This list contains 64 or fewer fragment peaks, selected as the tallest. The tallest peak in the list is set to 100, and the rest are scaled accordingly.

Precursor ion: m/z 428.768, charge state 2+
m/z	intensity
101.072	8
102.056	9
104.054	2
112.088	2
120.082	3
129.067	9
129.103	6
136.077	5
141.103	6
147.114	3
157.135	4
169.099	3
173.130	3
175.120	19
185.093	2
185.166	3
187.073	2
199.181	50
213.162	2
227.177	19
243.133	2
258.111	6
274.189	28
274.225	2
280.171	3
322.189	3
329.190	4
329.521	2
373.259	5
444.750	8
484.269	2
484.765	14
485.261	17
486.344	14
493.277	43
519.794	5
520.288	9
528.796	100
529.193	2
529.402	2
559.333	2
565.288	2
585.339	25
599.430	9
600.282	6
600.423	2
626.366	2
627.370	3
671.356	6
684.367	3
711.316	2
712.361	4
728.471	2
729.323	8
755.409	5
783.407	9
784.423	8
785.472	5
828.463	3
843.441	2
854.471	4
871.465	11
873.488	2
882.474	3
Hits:
#1 AGEILVVR: firm, 99%
Mods: none; Calculated monoisotopic mass: 855.5178 Da; Matched intensity: 20%; Bond coverage: 6 of 7; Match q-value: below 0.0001; Species: Acididesulfobacillus acetoxydans; Residues whose order the peaks leave open: A1-G2
Peaks accounted for:
ion	m/z
a2	101.072
imm. E	102.056
imm. R-NH3	112.088
b2	129.067
y1	175.120
b3	258.111
y2	274.189
y3	373.259
y4	486.344
y5	599.430
y6	728.471

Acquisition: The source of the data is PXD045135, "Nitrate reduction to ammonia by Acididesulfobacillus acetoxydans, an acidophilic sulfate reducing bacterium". Sample origin: Acididesulfobacillus acetoxydans. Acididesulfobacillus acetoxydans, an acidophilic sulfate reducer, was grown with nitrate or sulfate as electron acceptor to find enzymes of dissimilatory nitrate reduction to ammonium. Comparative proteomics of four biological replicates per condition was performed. The sample: strain: DSM 29876; material: cells; medium: anoxic basal medium with glycerol and yeast extract; time: mid-exponential phase; treatment: nitrate as electron acceptor (20 mM nitrate). Digestion of the proteins employed trypsin. Mass spectrometer: Orbitrap Exploris 480. Fragmentation method: HCD.